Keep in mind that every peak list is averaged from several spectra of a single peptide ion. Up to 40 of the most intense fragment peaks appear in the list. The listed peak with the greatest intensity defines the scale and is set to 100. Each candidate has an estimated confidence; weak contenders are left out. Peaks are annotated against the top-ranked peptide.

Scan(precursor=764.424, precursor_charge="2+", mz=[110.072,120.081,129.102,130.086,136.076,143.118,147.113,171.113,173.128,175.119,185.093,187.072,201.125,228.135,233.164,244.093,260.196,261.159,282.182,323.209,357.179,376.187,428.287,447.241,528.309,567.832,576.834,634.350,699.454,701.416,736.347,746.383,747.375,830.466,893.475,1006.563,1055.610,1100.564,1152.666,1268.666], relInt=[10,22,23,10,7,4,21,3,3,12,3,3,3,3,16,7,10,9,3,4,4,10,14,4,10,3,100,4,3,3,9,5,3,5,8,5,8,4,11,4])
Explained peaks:
| m/z | ion |
|---|---|
| 147.113 | y1 +K |
| 260.196 | y2 +L |
| 428.287 | y4 +PA |
| 701.416 | y7 +TTA |
| 830.466 | y8 +E |
| 1055.610 | y10 +PK |
| 528.309 | y10(2+) |
| 1152.666 | y11 +P |
| 576.834 | y11(2+) |
| 634.350 | y12(2+) +D |
| 261.159 | b2 +FL |
| 376.187 | b3 +D |
| 1100.564 | b10 |
| 1268.666 | b12 +PA |
| 129.102 | y1-H2O |
| 130.086 | y1-NH3 |
| 567.832 | y11-H2O(2+) |
| 233.164 | a2 |
| 282.182 | int(PAL) |
| 323.209 | int(PPK) |
| 120.081 | F immonium |
Call: FLDPPKETTAPALK (0.99)
Modified residues: none | Elemental formula: C71H114N16O21 | Intensity explained: 75% | Bond coverage: 8 of 13 | Protein match: Magnesium-transporting ATPase, P-type 1 (mgtA, P0ABB8) | Position in protein: 543-556 | Protein's organism: Escherichia coli

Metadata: Sample from Escherichia coli. Fragmentation was done with HCD.